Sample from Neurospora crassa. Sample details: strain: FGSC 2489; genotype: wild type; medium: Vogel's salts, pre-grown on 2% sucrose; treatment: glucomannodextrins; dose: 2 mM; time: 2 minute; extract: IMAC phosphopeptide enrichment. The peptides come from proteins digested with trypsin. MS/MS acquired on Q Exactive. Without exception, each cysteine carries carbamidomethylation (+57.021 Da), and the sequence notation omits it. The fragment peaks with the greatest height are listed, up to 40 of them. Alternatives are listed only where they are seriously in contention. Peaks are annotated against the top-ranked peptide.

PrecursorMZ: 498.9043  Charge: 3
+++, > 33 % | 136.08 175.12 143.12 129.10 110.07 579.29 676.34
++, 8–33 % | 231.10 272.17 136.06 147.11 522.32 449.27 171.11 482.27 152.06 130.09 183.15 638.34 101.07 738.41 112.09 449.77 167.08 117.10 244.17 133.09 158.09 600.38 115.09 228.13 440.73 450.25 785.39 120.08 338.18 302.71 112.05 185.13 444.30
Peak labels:
ion	m/z
y1	175.12
b2	231.10
immonium R-NH3	112.09
y1-NH3	158.09
Shortlist:
#1 TESSTSANLEGKDR (prob. 55%)
#2 TETGAAEPMMSGALK picked at isotope +1 (prob. 5%)
Different peptides fit this precursor.